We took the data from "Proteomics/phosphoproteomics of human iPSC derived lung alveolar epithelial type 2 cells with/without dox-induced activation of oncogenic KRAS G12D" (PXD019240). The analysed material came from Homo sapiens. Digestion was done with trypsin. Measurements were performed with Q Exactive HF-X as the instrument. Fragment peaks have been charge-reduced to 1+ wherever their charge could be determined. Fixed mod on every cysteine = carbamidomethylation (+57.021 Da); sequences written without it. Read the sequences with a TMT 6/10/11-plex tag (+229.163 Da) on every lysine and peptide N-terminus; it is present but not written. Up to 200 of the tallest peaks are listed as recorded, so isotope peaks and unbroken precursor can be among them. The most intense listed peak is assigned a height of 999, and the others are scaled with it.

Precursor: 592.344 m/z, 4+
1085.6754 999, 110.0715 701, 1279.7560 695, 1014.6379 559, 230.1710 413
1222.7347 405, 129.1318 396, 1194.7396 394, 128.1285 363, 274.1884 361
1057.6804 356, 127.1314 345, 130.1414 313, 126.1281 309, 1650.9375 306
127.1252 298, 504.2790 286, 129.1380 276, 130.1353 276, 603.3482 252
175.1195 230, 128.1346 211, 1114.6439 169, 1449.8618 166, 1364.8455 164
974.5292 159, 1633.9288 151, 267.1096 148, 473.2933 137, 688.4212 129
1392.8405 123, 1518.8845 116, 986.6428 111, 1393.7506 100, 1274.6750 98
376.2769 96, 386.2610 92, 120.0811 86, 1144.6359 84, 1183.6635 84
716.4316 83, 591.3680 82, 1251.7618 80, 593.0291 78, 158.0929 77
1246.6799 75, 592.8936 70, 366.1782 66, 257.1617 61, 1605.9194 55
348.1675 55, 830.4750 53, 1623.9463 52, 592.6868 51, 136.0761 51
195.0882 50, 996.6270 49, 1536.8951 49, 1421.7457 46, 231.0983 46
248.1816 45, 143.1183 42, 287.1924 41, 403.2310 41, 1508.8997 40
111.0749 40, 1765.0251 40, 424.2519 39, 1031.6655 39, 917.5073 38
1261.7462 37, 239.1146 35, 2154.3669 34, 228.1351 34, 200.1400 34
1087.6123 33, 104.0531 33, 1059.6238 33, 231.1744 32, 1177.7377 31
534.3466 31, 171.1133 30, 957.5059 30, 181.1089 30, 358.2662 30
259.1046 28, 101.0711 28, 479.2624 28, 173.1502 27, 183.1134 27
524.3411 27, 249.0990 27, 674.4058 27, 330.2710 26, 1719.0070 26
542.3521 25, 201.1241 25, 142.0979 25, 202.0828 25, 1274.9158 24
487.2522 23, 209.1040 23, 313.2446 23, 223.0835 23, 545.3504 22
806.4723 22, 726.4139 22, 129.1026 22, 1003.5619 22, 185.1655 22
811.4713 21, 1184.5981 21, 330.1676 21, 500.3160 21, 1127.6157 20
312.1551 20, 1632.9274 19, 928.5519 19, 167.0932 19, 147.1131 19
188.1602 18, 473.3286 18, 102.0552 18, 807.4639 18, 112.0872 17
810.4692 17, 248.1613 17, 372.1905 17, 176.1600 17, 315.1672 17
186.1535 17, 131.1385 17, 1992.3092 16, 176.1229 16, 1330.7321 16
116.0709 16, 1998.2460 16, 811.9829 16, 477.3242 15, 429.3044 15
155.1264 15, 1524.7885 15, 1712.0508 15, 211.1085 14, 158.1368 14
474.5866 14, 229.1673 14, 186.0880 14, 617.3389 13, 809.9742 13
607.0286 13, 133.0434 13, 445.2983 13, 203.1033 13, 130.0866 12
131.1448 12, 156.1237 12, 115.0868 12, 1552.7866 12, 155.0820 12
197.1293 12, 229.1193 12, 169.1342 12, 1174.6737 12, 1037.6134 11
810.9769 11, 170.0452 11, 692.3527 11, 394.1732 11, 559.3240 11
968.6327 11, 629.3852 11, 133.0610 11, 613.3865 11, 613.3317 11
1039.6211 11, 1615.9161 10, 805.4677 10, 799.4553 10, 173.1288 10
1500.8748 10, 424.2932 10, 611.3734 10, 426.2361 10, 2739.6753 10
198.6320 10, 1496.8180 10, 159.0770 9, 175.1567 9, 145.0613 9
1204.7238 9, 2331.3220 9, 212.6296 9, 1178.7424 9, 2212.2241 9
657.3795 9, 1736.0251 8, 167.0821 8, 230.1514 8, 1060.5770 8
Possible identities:
- GVSPSKAHGLGSNLVTEVR [99%]
Mods: only the fixed ones; Monoisotopic mass: 2365.3483 Da; Protein: Hepatocyte nuclear factor 1-beta (HNF1B, P35680); Location: 277-295; Species: Homo sapiens; Neutral mass: 2365.347 Da; Stretches of unproven order: P4-S5
Ion assignments:
- imm. E, 102.0552
- imm. H, 110.0715
- imm. H M+1, 111.0749
- imm. R-NH3, 112.0872
- tag reporter, 126.1281
- tag reporter, 127.1252
- tag reporter, 127.1314
- tag reporter, 128.1285
- tag reporter, 128.1346
- tag reporter, 129.1318
- tag reporter, 129.1380
- tag reporter, 130.1353
- tag reporter, 130.1414
- tag reporter, 131.1385
- tag reporter, 131.1448
- internal-GL-CO, 143.1183
- internal-GS, 145.0613
- y1-NH3, 158.0929
- internal-HG-CO, 167.0932
- internal-GL, 171.1133
- internal-VT-CO, 173.1288
- y1, 175.1195
- y1 M+1, 176.1229
- internal-AH-CO, 181.1089
- internal-VT-H2O, 183.1134
- internal-HG, 195.0882
- internal-NL-CO, 200.1400
- internal-VT, 201.1241
- internal-SN, 202.0828
- internal-TE-CO, 203.1033
- internal-AH, 209.1040
- internal-EV-H2O, 211.1085
- internal-NL, 228.1351
- internal-EV, 229.1193
- cleaved tag, 230.1710
- internal-TE, 231.0983
- cleaved tag M+1, 231.1744
- y2-NH3, 257.1617
- internal-GSN, 259.1046
- y2, 274.1884
- b1, 287.1924
- internal-VTE-H2O, 312.1551
- internal-SNL, 315.1672
- internal-VTE, 330.1676
- a2, 358.2662
- internal-LGSN, 372.1905
- b2, 386.2610
- y3, 403.2310
- internal-KA, 429.3044
- a3, 445.2983
- b3, 473.2933
- y4-NH3, 487.2522
- y4, 504.2790
- internal-PSK-H2O, 524.3411
- internal-PSK, 542.3521
- y5, 603.3482
- internal-PSKA, 613.3865
- a5, 629.3852
- b5, 657.3795
- y6, 716.4316
- y7, 830.4750
- y8, 917.5073
- y9-NH3, 957.5059
- y9, 974.5292
- a6, 986.6428
- b6-H2O, 996.6270
- b6, 1014.6379
- a7, 1057.6804
- b7, 1085.6754
- y10, 1087.6123
- y11-NH3, 1127.6157
- y11, 1144.6359
- a8, 1194.7396
- b8-H2O, 1204.7238
- b8, 1222.7347
- a9, 1251.7618
- b9-H2O, 1261.7462
- b9, 1279.7560
- a10, 1364.8455
- b10, 1392.8405
- b11, 1449.8618
- a12, 1508.8997
- b12-H2O, 1518.8845
- b12, 1536.8951
- b13-H2O, 1632.9274
- b13, 1650.9375